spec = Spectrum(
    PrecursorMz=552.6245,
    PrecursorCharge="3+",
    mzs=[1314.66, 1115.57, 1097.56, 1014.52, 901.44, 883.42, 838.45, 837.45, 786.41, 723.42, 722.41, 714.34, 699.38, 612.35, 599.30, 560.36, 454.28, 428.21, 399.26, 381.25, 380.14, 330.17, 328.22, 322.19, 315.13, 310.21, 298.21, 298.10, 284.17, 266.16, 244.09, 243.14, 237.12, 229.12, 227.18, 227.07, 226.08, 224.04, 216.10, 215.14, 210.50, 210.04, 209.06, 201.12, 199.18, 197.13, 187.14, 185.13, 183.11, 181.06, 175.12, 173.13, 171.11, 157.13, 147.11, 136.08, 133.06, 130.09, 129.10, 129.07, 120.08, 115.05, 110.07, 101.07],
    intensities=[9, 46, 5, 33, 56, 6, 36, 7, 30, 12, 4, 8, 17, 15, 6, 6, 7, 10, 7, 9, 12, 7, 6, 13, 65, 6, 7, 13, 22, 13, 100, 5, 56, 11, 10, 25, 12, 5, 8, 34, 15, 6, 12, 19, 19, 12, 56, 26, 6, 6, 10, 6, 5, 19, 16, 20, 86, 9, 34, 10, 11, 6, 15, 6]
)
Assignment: DQALITLDSSGTGLHK 0.99
Modifications: none | Calculated mass: 1654.8526 Da | Backbone bonds with an ion: 12 of 15 | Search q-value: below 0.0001 | From protein: Putative RNA methyltransferase YpsC (ypsC, P50840) | Residues: 148-163 | Protein's organism: Bacillus subtilis | Precursor neutral mass: 1654.852 Da | Order not shown by the fragments: D1-Q2, G11-T12, G13-L14
Fragment ions:
101.07 immonium Q
110.07 immonium H
129.10 y1-H2O
130.09 y1-NH3
147.11 y1
157.13 internal AL-CO
171.11 internal GL
185.13 internal AL
187.14 internal IT-CO
197.13 internal IT-H2O
199.18 internal LI-CO
201.12 internal LD-CO
215.14 internal IT
216.10 a2
226.08 b2-H2O
227.07 b2-NH3
227.18 internal LI
229.12 internal LD
244.09 b2
266.16 y2-H2O
284.17 y2
298.10 b3-NH3
298.21 internal ALI
310.21 internal LIT-H2O
315.13 b3
328.22 internal LIT
330.17 internal TLD
399.26 internal ALIT
428.21 b4
454.28 y4
612.35 y6
699.38 y7
786.41 y8
883.42 y9-H2O
901.44 y9
1014.52 y10
1097.56 y11-H2O
1115.57 y11

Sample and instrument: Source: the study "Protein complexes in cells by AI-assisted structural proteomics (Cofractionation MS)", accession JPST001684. The sample was taken from Bacillus subtilis subsp. subtilis str. 168. Experimental condition: strain: 168. Digested with trypsin. MS instrument: Q Exactive.